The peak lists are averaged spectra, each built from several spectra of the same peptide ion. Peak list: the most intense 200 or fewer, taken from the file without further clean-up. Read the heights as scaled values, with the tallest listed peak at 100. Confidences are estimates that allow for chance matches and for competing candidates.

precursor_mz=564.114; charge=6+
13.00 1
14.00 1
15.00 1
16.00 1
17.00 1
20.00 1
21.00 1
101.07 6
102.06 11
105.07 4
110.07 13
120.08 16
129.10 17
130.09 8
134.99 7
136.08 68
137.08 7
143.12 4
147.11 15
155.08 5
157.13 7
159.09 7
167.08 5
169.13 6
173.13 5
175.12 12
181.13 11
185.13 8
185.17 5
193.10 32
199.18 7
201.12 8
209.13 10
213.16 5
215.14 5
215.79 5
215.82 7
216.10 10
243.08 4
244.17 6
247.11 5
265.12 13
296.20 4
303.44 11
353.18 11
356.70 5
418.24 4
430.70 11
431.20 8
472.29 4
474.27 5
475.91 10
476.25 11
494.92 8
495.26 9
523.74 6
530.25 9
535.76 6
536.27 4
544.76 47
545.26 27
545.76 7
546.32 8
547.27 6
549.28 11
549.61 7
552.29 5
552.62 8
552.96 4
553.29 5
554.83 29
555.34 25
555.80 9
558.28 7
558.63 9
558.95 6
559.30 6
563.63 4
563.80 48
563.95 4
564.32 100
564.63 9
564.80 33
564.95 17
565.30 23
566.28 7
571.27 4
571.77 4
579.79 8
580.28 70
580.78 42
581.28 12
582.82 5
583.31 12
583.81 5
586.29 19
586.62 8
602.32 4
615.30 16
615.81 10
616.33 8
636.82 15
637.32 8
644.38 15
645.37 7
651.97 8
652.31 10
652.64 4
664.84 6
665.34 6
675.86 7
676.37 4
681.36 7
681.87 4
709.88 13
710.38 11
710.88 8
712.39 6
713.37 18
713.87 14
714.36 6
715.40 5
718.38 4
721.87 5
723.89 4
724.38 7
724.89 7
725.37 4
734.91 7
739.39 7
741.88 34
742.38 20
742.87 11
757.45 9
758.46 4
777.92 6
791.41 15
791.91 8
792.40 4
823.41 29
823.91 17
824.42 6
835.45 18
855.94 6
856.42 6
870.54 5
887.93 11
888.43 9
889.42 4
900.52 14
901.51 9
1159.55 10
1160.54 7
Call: IAGHHSQEIDAILGYEYGPVAVHRDDM(+15.99)ITR - secure, 99%
Elemental formula: C147H227N43O47S | Share of listed intensity explained: 47% | Species: Escherichia coli | Stretches of unproven order: G3-E8, I9-D10, L13-G14, H23-T29
Marked peaks: 175.12 is y1, 530.25 is y8^2, 579.79 is y9^2, 615.30 is y10^2, 664.84 is y11^2, 713.37 is y12^2, 475.91 is y12^3, 741.88 is y13^2, 494.92 is y13^3, 823.41 is y14^2, 549.28 is y14^3, 887.93 is y15^2, 545.26 is y29^6, 185.13 is b2, 430.70 is b8^2, 544.76 is b10^2, 1159.55 is b11, 580.28 is b11^2, 636.82 is b12^2, 721.87 is b14^2, 472.29 is y4-CH4SO, 583.31 is y10-CH4SO^2, 681.36 is y12-CH4SO^2, 709.88 is y13-CH4SO^2, 791.41 is y14-CH4SO^2, 855.94 is y15-CH4SO^2, 535.76 is b10-H2O^2, 571.27 is b11-H2O^2, 571.77 is b11-NH3^2, 157.13 is a2, 101.07 is imm Q, 102.06 is imm E, 110.07 is imm H, 136.08 is imm Y, 137.08 is imm Y+i, 431.20 is b8^2+i, 476.25 is y12^3+i, 495.26 is y13^3+i, 536.27 is b10-H2O^2+i, 549.61 is y14^3+i, 580.78 is b11^2+i, 581.28 is b11^2+2i, 583.81 is y10-CH4SO^2+i, 615.81 is y10^2+i, 637.32 is b12^2+i, 665.34 is y11^2+i, 681.87 is y12-CH4SO^2+i, 710.38 is y13-CH4SO^2+i, 710.88 is y13-CH4SO^2+2i, 713.87 is y12^2+i, 714.36 is y12^2+2i, 742.38 is y13^2+i, 742.87 is y13^2+2i, 791.91 is y14-CH4SO^2+i, 792.40 is y14-CH4SO^2+2i, 823.91 is y14^2+i, 824.42 is y14^2+2i, 888.43 is y15^2+i, 1160.54 is b11+i

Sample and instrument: The sample originates from Escherichia coli. Fragmentation: HCD.